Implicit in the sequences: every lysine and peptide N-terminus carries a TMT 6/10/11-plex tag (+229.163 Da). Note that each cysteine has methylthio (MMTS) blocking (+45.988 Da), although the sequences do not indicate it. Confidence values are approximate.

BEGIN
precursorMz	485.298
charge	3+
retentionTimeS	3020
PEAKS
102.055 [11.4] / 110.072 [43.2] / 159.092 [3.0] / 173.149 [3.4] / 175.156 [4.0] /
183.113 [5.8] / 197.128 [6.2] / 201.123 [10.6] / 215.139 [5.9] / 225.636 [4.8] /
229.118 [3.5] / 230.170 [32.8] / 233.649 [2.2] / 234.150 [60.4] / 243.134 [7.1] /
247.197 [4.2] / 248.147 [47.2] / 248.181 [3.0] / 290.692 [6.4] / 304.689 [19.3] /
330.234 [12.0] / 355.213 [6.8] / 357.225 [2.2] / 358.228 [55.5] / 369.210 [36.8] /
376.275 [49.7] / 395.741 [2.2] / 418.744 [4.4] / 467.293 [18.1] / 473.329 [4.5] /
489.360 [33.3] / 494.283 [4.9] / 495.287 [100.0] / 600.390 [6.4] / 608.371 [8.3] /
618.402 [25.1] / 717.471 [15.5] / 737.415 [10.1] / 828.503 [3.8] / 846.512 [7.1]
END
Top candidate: QHLEVELK (prob. 99%)
Matched intensity: 82%
Bond coverage: 7 of 7
Organism: Oryctolagus cuniculus
Residues the ladder does not order: none
Assigned peaks:
102.06,immonium E
110.07,immonium H
201.12,int EV-CO
215.14,int LE-CO
229.12,int EV
230.17,intact tag
243.13,int LE
248.15,b2 2+
304.69,b3 2+
330.23,a1
358.23,b1
369.21,b4 2+
376.28,y1
418.74,b5 2+
467.29,a2
489.36,y2
495.29,b2
600.39,y3-H2O
608.37,b3
618.40,y3
717.47,y4
737.42,b4
828.50,y5-H2O
846.51,y5

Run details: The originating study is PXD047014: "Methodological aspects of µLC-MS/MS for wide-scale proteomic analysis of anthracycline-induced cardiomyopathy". The biological material was derived from Oryctolagus cuniculus. LV myocardium lysed in SDC/urea, TCEP/MMTS, acetone precipitation, Lys-C/trypsin digestion, TMT 10-plex labelling and pooling, high-pH reversed-phase fractionation, microflow (HALO C18, 1 mm) or nanoflow LC on Q Exactive Plus, positive mode MS2. The sample: strain: New Zealand White; material: left ventricular myocardium; tmt channels: daunorubicin-treated and saline control, 3 animals each. The digesting enzyme was trypsin. Precursor fragmentation: HCD.